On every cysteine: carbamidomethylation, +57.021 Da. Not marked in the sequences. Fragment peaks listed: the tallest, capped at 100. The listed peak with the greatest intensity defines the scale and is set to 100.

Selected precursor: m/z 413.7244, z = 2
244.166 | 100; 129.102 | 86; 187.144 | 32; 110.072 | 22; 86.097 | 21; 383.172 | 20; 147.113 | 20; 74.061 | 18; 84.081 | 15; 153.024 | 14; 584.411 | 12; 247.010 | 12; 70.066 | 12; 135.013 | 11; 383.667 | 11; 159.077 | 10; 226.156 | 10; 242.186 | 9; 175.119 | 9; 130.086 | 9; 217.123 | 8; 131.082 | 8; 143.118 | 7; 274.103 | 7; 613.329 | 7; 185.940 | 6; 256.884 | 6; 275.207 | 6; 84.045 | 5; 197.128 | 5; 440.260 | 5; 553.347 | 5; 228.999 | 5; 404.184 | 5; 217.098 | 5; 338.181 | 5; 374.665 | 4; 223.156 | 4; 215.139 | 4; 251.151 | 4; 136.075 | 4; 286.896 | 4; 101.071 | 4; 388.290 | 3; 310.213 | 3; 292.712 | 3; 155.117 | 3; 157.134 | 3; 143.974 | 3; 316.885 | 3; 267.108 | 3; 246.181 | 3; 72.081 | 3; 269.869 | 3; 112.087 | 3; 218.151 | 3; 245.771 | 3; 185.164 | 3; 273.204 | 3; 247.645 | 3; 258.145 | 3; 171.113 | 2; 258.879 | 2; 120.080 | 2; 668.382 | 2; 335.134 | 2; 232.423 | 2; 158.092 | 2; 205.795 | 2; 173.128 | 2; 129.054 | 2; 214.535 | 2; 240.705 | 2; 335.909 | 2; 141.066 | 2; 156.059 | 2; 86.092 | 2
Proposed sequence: TGDLGHVK
Confidence: high
Mods: none
Formula: C35H59N11O12
Calculated mass: 825.4345 Da
Precursor mass error: -0.3 ppm
Intensity explained: 35%
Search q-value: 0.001
Precursor neutral mass: 825.434 Da
Labelled peaks:
ion	m/z
imm(V)	72.081
a1	74.061
imm(K-NH3)	84.081
imm(L/I)	86.097
imm(H)	110.072
y1-H2O	129.102
y1-NH3	130.086
a2	131.082
b2-H2O	141.066
y1	147.113
b2	159.077
y2	246.181
b3	274.103
y4	440.260
y5	553.347

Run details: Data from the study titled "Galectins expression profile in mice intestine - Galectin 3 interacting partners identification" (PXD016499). Species of origin: Mus musculus. Sample details: strain: C57BL/6; material: jejunum enterocytes. Digested with trypsin. Fragmentation: HCD.